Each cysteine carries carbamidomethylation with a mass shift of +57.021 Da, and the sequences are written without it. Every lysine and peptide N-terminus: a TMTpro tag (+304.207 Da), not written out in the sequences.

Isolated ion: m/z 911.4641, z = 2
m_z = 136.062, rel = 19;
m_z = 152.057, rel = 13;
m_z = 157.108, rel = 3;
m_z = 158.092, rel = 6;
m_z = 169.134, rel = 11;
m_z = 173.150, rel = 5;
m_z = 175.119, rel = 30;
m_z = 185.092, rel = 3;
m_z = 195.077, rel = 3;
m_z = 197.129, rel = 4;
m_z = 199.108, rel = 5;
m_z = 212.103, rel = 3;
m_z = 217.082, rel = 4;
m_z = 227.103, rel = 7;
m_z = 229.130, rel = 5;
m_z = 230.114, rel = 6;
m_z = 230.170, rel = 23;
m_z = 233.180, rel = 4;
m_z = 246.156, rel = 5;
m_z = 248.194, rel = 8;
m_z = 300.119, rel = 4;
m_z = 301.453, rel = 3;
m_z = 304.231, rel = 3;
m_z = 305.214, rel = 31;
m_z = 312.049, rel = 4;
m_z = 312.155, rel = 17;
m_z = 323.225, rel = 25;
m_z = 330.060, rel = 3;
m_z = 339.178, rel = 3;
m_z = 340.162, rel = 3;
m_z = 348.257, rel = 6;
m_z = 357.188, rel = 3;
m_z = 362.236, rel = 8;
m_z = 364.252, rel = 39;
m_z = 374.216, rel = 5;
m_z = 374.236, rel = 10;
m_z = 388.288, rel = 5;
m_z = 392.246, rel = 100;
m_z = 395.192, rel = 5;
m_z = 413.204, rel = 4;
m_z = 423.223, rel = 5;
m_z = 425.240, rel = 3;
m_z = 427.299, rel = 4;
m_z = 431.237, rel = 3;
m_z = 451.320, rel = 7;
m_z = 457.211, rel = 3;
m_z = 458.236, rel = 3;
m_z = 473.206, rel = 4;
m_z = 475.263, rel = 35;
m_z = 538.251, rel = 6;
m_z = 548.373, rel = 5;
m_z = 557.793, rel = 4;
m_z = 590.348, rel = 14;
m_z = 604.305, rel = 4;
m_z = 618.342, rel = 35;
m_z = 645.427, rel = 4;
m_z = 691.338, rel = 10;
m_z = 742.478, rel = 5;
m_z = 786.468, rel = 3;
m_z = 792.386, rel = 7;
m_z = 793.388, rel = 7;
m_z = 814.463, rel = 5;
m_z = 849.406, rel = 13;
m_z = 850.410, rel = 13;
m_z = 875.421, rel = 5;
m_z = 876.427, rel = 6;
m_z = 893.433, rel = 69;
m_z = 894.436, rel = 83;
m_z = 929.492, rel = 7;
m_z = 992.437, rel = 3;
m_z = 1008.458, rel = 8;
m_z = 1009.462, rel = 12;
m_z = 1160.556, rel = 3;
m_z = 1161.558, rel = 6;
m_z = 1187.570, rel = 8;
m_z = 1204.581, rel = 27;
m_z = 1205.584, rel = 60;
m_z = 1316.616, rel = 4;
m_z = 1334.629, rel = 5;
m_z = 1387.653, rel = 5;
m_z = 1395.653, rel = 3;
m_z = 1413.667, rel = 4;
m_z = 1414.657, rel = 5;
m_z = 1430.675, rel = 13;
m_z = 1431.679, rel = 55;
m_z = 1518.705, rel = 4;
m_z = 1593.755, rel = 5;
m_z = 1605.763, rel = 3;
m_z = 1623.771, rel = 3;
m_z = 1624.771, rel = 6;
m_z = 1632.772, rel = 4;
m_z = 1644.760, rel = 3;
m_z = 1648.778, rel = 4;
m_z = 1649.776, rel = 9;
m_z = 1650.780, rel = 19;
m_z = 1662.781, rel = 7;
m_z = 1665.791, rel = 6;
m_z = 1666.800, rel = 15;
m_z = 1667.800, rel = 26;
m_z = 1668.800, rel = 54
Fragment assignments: 175.119 is y1 | 246.156 is y2 | 374.216 is y3 | 475.263 is y4 | 604.305 is y5 | 691.338 is y6 | 792.386 is y7 | 893.433 is y8 | 1008.458 is y9 | 1204.581 is y11 | 1430.675 is y13 | 392.246 is b1 | 618.342 is b3 | 814.463 is b5 | 929.492 is b6 | 157.108 is y1-H2O | 158.092 is y1-NH3 | 229.130 is y2-NH3 | 357.188 is y3-NH3 | 458.236 is y4-NH3 | 875.421 is y8-H2O | 364.252 is a1 | 590.348 is a3 | 786.468 is a5 | 312.155 is internal-PVD | 413.204 is internal-PVDT | 423.223 is internal-PEPV | 538.251 is internal-PEPVD | 305.214 is whole tag
Top hit: SPEPVDTTSETQAR, confident
Intensity explained: 42%; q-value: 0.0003; Residues whose order the peaks leave open: P2-E3, P4-V5

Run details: The sample was taken from Mus musculus. The sample: run type: fraction series; material: leukemia cells from xenograft; health: CRLF2-rearranged Ph-like B-cell acute lymphoblastic leukemia; treatment: ruxolitinib in vivo; extract: TiO2 phosphopeptide enrichment; mixed channels: ruxolitinib 0, 3, 7, 28, 56 days in two xenograft models; fraction: 20. Proteins were cut into peptides with trypsin. MS/MS on Q Exactive HF, fragmentation by HCD.